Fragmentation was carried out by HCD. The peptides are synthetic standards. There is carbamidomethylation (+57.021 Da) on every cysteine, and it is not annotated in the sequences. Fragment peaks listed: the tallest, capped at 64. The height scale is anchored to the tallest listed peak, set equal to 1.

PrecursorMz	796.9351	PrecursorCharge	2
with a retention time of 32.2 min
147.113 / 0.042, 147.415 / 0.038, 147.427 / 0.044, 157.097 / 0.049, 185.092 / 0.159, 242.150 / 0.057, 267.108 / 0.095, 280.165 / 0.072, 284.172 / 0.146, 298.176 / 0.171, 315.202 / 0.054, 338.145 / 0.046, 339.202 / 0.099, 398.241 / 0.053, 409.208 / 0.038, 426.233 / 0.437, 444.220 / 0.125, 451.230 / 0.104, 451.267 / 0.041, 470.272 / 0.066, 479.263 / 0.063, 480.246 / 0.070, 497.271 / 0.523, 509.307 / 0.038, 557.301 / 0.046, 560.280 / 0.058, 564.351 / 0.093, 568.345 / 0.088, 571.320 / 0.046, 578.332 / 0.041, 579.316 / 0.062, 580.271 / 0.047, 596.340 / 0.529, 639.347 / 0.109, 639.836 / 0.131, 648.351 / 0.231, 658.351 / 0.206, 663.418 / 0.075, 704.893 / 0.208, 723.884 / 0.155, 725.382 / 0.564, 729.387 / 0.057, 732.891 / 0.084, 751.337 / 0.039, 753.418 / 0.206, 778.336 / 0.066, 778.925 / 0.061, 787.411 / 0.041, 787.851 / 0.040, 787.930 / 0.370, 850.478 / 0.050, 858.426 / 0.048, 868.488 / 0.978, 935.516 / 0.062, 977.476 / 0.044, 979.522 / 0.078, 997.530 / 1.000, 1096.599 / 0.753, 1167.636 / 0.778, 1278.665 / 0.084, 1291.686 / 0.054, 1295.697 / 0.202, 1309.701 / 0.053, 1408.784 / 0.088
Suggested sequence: SPLQAVEPISTSVHK [near certain, 99%]
Mods: none | Elemental formula: C70H117N19O23 | Calculated mass: 1591.8570 Da | Precursor mass error: -0.8 ppm | Matched intensity: 87% | Cleavages seen: 12 of 14 | Measured neutral mass: 1591.856 Da | Stretches of unproven order: P8-I9, S12-V13
Ions assigned:
147.113 / 0.042 "y1", 147.415 / 0.038 "?", 147.427 / 0.044 "?", 157.097 / 0.049 "a2", 185.092 / 0.159 "b2", 242.150 / 0.057 "internal LQ", 267.108 / 0.095 "?", 280.165 / 0.072 "b3-H2O", 284.172 / 0.146 "y2", 298.176 / 0.171 "b3", 315.202 / 0.054 "?", 338.145 / 0.046 "?", 339.202 / 0.099 "internal PLQ", 398.241 / 0.053 "a4", 409.208 / 0.038 "b4-NH3", 426.233 / 0.437 "b4", 444.220 / 0.125 "?", 451.230 / 0.104 "?", 451.267 / 0.041 "?", 470.272 / 0.066 "y4", 479.263 / 0.063 "b5-H2O", 480.246 / 0.070 "b5-NH3", 497.271 / 0.523 "b5", 509.307 / 0.038 "internal PLQAV", 557.301 / 0.046 "?", 560.280 / 0.058 "?", 564.351 / 0.093 "?", 568.345 / 0.088 "a6", 571.320 / 0.046 "y5", 578.332 / 0.041 "b6-H2O", 579.316 / 0.062 "b6-NH3", 580.271 / 0.047 "?", 596.340 / 0.529 "b6", 639.347 / 0.109 "y12-H2O++", 639.836 / 0.131 "y12-NH3++", 648.351 / 0.231 "y12++", 658.351 / 0.206 "y6", 663.418 / 0.075 "?", 704.893 / 0.208 "y13++", 723.884 / 0.155 "b14++", 725.382 / 0.564 "b7", 729.387 / 0.057 "?", 732.891 / 0.084 "?", 751.337 / 0.039 "?", 753.418 / 0.206 "y14++", 778.336 / 0.066 "?", 778.925 / 0.061 "?", 787.411 / 0.041 "?", 787.851 / 0.040 "?", 787.930 / 0.370 "p-H2O++", 850.478 / 0.050 "y8-H2O", 858.426 / 0.048 "?", 868.488 / 0.978 "y8", 935.516 / 0.062 "b9", 977.476 / 0.044 "?", 979.522 / 0.078 "y9-H2O", 997.530 / 1.000 "y9", 1096.599 / 0.753 "y10", 1167.636 / 0.778 "y11", 1278.665 / 0.084 "y12-NH3", 1291.686 / 0.054 "b13-H2O", 1295.697 / 0.202 "y12", 1309.701 / 0.053 "b13", 1408.784 / 0.088 "y13"